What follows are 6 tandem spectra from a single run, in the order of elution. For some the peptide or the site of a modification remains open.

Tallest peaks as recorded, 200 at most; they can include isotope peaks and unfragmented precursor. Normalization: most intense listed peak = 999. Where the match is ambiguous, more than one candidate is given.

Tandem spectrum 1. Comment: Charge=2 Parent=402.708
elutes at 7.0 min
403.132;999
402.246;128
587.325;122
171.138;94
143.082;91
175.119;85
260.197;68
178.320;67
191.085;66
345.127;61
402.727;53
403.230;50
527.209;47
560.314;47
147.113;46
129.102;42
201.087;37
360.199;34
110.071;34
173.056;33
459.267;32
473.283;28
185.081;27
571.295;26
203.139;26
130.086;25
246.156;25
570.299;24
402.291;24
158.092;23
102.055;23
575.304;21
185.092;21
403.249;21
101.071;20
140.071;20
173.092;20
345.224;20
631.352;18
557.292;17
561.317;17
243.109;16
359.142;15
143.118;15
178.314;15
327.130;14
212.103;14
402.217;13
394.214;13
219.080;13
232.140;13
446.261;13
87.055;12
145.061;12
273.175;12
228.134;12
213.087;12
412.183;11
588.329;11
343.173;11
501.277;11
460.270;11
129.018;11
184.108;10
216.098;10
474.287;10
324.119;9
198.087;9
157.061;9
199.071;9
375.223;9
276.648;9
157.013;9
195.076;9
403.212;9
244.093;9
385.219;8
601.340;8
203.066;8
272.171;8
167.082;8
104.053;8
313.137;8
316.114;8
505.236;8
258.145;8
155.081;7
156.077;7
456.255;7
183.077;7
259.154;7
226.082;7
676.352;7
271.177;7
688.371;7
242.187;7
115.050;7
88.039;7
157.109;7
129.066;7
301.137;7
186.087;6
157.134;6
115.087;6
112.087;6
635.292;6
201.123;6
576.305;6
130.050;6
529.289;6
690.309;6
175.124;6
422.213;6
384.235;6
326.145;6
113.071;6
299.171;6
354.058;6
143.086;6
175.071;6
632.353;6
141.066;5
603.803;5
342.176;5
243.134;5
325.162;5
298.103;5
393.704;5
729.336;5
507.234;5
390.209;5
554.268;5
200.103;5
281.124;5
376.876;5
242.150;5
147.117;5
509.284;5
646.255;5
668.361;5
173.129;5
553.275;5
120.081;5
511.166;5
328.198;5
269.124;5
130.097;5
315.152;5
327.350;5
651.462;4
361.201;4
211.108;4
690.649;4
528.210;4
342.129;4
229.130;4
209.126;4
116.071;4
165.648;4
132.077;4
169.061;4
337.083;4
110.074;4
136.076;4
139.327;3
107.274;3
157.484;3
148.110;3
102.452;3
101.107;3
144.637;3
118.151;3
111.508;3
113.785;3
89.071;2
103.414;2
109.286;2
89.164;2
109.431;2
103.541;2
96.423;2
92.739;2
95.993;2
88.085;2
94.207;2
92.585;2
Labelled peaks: 147.113: y1+ +K | 260.197: y2+ +L | 375.223: y3+ +D | 446.261: y4+ +A | 575.304: y5+ +E | 676.352: y6+ +T | 129.102: y1-H2O+ | 130.086: y1-NH3+ | 242.187: y2-H2O+ | 557.292: y5-H2O+ | 212.103: b2-H2O+ | 213.087: b2-NH3+ | 342.129: b3-NH3+ | 412.183: b4-H2O+ | 527.209: b5-H2O+ | 101.071: a1+ | 393.704: parent-H2O++ | 88.039: imm D | 101.107: imm K | 102.055: imm E | 528.210: b5-H2O+ 13C | 576.305: y5+ 13C
Potential peptides: {"QTEADLK": 0.98}
Explained intensity: 11%
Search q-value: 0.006

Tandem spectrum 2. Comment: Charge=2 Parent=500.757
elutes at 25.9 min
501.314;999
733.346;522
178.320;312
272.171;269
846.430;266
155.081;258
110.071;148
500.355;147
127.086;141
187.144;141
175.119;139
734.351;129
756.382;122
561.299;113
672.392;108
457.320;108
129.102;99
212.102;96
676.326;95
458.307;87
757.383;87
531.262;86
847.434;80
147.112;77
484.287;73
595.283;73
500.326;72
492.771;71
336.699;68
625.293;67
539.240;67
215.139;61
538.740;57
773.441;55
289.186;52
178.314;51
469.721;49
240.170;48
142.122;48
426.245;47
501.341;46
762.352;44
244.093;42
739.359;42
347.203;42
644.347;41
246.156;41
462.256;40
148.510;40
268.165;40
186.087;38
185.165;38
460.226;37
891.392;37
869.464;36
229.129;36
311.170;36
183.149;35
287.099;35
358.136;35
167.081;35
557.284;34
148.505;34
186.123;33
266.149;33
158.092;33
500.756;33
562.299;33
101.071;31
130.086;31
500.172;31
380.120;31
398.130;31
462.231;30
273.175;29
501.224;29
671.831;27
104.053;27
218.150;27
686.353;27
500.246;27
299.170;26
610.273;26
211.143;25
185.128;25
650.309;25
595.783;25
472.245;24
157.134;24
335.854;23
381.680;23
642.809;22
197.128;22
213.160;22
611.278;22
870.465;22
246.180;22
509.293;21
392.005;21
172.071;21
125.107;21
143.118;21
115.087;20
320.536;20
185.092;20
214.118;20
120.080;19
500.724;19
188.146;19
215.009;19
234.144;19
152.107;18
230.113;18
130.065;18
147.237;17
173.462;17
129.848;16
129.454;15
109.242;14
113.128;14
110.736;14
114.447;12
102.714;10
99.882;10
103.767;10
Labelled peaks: 175.119: y1+ +R | 246.156: y2+ +A | 561.299: y5+ +SVE | 676.326: y6+ +D | 733.346: y7+ +G | 846.430: y8+ +L | 472.245: y9++ +P | 155.081: b2+ +GP | 268.165: b3+ +L | 158.092: y1-NH3+ | 229.129: y2-NH3+ | 127.086: a2+ | 240.170: a3+ | 500.756: parent++ | 562.299: y5+ 13C | 734.351: y7+ 13C | 847.434: y8+ 13C
Potential peptides: {"GPLGDSVEAR": 0.98}
Explained intensity: 26%
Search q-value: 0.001
Probably mixed in: LTGNDQIAQMHAAK, charge 3, m/z 499.92; its peaks: 147.112: y1+ | 215.139: b2+ | 218.150: y2+ | 289.186: y3+ | 426.245: y4+ | 557.284: y5+ | 756.382: y7+ | 869.464: y8+

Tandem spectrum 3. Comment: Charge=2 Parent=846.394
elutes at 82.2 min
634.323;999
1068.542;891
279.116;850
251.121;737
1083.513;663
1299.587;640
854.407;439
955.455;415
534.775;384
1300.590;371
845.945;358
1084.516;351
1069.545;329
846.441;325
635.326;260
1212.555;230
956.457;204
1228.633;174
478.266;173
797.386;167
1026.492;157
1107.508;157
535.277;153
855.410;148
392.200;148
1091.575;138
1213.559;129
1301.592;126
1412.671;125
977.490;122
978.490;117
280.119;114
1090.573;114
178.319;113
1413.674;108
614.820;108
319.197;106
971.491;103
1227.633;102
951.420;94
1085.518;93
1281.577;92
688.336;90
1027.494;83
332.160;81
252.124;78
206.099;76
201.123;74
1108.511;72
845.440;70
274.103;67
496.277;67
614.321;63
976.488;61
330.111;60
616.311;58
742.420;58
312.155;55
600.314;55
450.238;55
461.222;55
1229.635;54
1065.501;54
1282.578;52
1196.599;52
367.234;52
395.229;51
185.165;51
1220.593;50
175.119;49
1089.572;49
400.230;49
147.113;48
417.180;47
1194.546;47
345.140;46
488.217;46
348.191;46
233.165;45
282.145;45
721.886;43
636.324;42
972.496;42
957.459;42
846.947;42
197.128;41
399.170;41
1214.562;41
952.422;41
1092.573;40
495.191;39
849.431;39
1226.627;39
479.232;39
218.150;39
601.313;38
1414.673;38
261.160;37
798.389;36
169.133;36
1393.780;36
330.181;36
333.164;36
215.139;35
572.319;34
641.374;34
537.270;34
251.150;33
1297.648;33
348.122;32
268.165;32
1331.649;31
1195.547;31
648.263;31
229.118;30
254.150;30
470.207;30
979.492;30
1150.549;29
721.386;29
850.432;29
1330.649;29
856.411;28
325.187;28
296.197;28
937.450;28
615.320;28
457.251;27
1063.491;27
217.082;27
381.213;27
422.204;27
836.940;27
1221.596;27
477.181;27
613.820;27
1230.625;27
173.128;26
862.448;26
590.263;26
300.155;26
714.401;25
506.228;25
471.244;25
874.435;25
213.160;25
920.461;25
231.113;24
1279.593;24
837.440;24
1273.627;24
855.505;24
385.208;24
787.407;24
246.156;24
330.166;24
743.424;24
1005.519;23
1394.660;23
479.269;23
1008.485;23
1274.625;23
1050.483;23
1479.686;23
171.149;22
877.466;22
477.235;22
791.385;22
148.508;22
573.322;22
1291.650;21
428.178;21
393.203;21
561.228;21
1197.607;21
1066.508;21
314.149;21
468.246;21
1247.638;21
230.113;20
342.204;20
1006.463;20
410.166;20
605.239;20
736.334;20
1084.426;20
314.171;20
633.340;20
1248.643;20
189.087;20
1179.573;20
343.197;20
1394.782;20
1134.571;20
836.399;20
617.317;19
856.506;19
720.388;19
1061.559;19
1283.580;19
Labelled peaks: no assignments
Potential peptides: none found
Several fragments fit a peptide of similar m/z: MFISEGATGYPSMTAK, charge 2, m/z 845.90; its peaks: 147.113: y1+ | 218.150: y2+ | 279.116: b2+ | 319.197: y3+ | 392.200: b3+ | 450.238: y4+ | 479.232: b4+ | 537.270: y5+ | 634.323: y6+ | 736.334: b7+ | 797.386: y7+ | 854.407: y8+ | 955.455: y9+ | 1026.492: y10+ | 1083.513: y11+ | 1212.555: y12+ | 1299.587: y13+ | 1412.671: y14+

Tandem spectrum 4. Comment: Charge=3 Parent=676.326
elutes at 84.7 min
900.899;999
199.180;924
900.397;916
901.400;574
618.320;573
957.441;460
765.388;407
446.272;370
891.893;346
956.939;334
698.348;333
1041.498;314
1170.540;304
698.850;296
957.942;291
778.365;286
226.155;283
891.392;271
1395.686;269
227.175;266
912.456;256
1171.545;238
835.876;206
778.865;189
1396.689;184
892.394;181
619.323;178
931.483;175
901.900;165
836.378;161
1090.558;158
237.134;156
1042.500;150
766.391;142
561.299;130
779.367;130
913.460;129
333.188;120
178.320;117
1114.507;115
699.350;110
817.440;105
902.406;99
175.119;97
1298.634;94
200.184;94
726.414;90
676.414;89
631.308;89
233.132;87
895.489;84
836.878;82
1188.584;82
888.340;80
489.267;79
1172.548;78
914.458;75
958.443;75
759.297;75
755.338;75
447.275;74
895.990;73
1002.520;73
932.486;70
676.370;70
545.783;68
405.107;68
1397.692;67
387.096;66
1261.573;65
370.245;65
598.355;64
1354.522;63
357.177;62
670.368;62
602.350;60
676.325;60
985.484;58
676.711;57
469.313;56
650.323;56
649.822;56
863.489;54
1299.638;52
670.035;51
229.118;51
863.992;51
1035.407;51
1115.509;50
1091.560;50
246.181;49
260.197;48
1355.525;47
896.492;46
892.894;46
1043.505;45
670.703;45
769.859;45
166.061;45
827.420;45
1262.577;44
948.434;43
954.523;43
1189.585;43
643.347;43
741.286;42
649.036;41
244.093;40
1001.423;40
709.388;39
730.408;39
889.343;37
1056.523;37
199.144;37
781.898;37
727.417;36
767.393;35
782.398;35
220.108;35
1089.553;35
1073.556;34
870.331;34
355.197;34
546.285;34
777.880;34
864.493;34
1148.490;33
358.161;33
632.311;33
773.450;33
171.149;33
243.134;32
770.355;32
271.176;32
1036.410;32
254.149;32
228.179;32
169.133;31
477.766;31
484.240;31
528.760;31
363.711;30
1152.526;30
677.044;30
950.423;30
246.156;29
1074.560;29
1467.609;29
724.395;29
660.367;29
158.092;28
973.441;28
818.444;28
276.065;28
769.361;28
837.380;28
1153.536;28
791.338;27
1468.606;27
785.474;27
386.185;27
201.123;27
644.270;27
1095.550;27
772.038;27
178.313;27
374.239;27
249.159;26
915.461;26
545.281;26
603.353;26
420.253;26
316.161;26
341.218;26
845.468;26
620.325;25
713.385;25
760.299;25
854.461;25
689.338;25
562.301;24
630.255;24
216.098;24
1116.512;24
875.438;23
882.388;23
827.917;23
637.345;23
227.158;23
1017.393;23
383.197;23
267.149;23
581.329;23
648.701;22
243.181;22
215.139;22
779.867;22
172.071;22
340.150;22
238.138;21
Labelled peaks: no assignments
Potential peptides: none found
Several fragments fit a peptide of similar m/z: IIEDC[+57.0215]PKEEFFGDISAR, charge 3, m/z 675.99; its peaks: 175.119: y1+ | 227.175: b2+ | 246.156: y2+ | 333.188: y3+ | 446.272: y4+ | 561.299: y5+ | 618.320: y6+ | 765.388: y7+ | 912.456: y8+ | 1041.498: y9+ | 1114.507: b9+ | 1170.540: y10+ | 1261.573: b10+ | 1298.634: y11+ | 1395.686: y12+

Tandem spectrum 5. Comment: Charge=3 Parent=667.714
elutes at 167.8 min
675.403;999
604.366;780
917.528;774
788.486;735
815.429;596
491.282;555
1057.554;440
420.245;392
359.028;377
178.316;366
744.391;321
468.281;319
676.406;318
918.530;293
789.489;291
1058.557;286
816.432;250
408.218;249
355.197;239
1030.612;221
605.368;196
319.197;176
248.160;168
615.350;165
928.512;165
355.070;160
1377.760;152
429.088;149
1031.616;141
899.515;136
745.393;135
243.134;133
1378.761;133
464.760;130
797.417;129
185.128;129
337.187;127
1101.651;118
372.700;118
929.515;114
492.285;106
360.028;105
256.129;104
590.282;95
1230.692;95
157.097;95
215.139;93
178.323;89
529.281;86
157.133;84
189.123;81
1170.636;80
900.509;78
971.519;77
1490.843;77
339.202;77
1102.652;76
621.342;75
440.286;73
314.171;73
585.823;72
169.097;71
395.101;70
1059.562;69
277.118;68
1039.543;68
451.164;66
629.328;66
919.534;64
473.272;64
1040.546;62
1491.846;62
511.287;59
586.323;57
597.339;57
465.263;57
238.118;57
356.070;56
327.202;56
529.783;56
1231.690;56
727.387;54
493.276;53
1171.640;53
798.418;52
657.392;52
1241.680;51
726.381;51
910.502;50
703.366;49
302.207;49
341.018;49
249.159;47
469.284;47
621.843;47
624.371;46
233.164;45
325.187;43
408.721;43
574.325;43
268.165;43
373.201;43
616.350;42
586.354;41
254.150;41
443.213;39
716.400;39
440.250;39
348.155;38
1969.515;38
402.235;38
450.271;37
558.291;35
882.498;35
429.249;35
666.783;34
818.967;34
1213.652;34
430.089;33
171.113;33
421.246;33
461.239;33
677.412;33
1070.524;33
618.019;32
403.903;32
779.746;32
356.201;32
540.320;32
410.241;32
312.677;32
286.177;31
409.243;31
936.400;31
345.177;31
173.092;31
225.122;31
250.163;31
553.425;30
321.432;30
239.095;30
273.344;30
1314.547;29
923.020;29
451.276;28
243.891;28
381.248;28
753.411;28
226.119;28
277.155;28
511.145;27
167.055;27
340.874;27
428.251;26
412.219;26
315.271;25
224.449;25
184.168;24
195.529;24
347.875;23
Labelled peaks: 248.160: y2+ +TK | 319.197: y3+ +A | 420.245: y4+ +T | 491.282: y5+ +A | 604.366: y6+ +L | 675.403: y7+ +A | 788.486: y8+ +L | 917.528: y9+ +E | 1030.612: y10+ +L | 1101.651: y11+ +A | 1230.692: y12+ +E | 1377.760: y13+ +F | 1490.843: y14+ +I | 923.020: y18++ | 157.097: b2+ +GV | 254.150: b3+ +P | 325.187: b4+ +A | 412.219: b5+ +S | 511.287: b6+ +V | 624.371: b7+ +I | 971.519: b10+ +FEA | 1213.652: b12+ +LE | 402.235: y4-H2O+ | 473.272: y5-H2O+ | 586.354: y6-H2O+ | 657.392: y7-H2O+ | 899.515: y9-H2O+ | 493.276: b6-H2O+ | 157.133: AL-CO internal | 169.097: PA internal | 173.092: AT internal | 185.128: AL internal | 215.139: LE-CO internal | 225.122: LE-H2O internal | 238.118: PAS-H2O internal | 243.134: LE internal | 256.129: PAS internal | 268.165: VPA internal | 277.118: FE internal | 286.177: LAT internal | 314.171: EAL internal | 345.177: ATAT internal | 348.155: FEA internal | 355.197: VPAS internal | 443.213: EALE internal | 461.239: IFEA internal | 468.281: PASVI internal | 615.350: PASVIF internal | 356.201: VPAS internal 13C | 421.246: y4+ 13C | 469.284: PASVI internal 13C | 492.285: y5+ 13C | 605.368: y6+ 13C | 616.350: PASVIF internal 13C | 676.406: y7+ 13C | 677.412: y7+ 13C2 | 789.489: y8+ 13C | 918.530: y9+ 13C | 919.534: y9+ 13C2 | 1031.616: y10+ 13C | 1102.652: y11+ 13C | 1231.690: y12+ 13C | 1378.761: y13+ 13C | 1491.846: y14+ 13C
Potential peptides: {"GVPASVIFEALELALATATK": 0.60, "AVPGSVIFEALELALATATK": 0.35}

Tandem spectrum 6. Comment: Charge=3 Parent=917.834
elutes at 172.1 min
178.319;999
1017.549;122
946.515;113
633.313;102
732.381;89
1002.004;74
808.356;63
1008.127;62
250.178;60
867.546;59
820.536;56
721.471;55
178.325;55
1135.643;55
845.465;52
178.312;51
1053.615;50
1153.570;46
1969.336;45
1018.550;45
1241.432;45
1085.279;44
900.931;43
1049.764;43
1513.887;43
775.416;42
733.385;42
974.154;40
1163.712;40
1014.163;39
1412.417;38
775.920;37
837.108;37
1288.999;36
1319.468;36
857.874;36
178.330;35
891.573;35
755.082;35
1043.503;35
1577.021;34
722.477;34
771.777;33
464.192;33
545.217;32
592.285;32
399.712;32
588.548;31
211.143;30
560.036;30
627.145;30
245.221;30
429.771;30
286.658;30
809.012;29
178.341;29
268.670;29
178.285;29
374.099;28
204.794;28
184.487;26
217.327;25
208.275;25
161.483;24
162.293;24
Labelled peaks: no assignments
Potential peptides: no peptide assigned
Several fragments fit a peptide of similar m/z: AGRPLLIVAEDVEGEALATLVVNNMR, charge 3, m/z 917.50; its peaks: 633.313: y5+ | 721.471: b7+ | 732.381: y6+ | 820.536: b8+ | 845.465: y7+ | 891.573: b9+ | 946.515: y8+ | 1017.549: y9+ | 1135.643: b11+

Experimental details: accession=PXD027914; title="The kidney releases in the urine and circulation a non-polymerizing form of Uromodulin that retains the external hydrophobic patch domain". Recorded for this sample: organism: Homo sapiens; method: Orbitrap Fusion Lumos, trypsin digest, EThcD. Proteins were digested with trypsin. Fragmentation was carried out by HCD.